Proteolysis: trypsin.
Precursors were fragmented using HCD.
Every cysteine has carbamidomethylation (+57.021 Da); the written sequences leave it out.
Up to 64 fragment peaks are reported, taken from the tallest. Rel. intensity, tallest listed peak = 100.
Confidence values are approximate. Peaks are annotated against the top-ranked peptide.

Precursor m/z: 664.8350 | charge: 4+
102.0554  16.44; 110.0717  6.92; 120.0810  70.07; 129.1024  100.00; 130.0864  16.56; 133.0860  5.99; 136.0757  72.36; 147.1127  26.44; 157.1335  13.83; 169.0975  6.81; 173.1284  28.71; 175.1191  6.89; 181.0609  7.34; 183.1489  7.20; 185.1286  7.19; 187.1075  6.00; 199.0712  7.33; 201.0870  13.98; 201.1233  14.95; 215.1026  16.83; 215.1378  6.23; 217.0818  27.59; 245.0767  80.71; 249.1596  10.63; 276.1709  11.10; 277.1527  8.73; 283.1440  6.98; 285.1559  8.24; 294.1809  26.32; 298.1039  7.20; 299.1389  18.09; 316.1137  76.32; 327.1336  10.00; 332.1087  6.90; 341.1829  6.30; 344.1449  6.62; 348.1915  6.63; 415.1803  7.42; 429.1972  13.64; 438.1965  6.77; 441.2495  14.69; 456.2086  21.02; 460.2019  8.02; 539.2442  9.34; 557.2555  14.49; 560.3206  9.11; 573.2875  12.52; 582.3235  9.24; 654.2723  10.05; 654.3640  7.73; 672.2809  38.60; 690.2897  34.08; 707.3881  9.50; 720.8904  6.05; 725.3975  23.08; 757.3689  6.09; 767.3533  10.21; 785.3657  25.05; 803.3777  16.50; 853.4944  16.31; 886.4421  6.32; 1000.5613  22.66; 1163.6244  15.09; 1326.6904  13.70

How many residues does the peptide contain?
Residue count: 22.

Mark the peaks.
147.1127 -> y1 +K, 294.1809 -> y2 +F, 441.2495 -> y3 +F, 654.3640 -> y5 +NV, 725.3975 -> y6 +A, 853.4944 -> y7 +K, 1000.5613 -> y8 +F, 1163.6244 -> y9 +Y, 1326.6904 -> y10 +Y, 690.2897 -> b6, 803.3777 -> b7 +I, 129.1024 -> y1-H2O, 130.0864 -> y1-NH3, 276.1709 -> y2-H2O, 277.1527 -> y2-NH3, 341.1829 -> b3-H2O, 456.2086 -> b4-H2O, 557.2555 -> b5-H2O, 672.2809 -> b6-H2O, 785.3657 -> b7-H2O, 102.0554 -> a1, 157.1335 -> internal-AI-CO, 185.1286 -> internal-AI, 187.1075 -> internal-VD-CO, 199.0712 -> internal-DT-H2O, 201.0870 -> internal-EA, 215.1026 -> internal-VD, 217.0818 -> internal-DT, 245.0767 -> internal-DE, 285.1559 -> internal-ANV, 298.1039 -> internal-DEA-H2O, 299.1389 -> internal-YY-CO, 316.1137 -> internal-DEA, 327.1336 -> internal-YY, 332.1087 -> internal-DTD, 344.1449 -> internal-VDE, 348.1915 -> internal-AIY, 415.1803 -> internal-VDEA, 429.1972 -> internal-DEAI, 460.2019 -> internal-KDTD, 120.0810 -> Imm-F, 136.0757 -> Imm-Y

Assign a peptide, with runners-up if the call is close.
- ETKDTDIVDEAIYYFKANVFFK (almost certain, 99%)

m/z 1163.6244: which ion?
That's y9 at m/z 1163.6244, in other words the last 9 residues (YFKANVFFK), charge 1+.

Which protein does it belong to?
Actin-related protein 2/3 complex subunit 3 (ARPC3, O15145), residues 35 to 56.

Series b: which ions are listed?
b6 and b7.